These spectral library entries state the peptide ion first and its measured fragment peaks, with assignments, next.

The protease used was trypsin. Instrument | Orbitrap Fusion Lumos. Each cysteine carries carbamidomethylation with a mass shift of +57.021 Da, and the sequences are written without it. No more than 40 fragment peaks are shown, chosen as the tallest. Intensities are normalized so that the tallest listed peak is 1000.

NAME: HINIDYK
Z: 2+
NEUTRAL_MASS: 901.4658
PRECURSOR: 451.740
  mz 110.07 intens 437 <imm(H)>
  mz 120.08 intens 150
  mz 127.09 intens 271
  mz 129.10 intens 929 <y1-H2O>
  mz 130.09 intens 266 <y1-NH3>
  mz 136.08 intens 747 <imm(Y)>
  mz 147.11 intens 485 <y1>
  mz 155.08 intens 454
  mz 158.09 intens 177
  mz 175.12 intens 1000
  mz 185.16 intens 133
  mz 187.11 intens 645
  mz 201.12 intens 179
  mz 223.15 intens 500 <a2>
  mz 244.17 intens 135
  mz 249.16 intens 328
  mz 251.15 intens 320 <b2>
  mz 288.20 intens 335
  mz 310.18 intens 422 <y2>
  mz 345.22 intens 268
  mz 371.17 intens 221
  mz 405.21 intens 215
  mz 460.25 intens 180
  mz 466.23 intens 180
  mz 520.24 intens 185
  mz 561.24 intens 209
  mz 575.28 intens 158
  mz 593.30 intens 300 <b5>
  mz 604.31 intens 144
  mz 605.29 intens 156
  mz 662.36 intens 389
  mz 672.29 intens 168
  mz 675.34 intens 199
  mz 676.36 intens 281
  mz 689.32 intens 646
  mz 691.36 intens 202
  mz 717.38 intens 179
  mz 718.37 intens 163
  mz 775.45 intens 293
  mz 902.50 intens 474
Estimated confidence: 0.85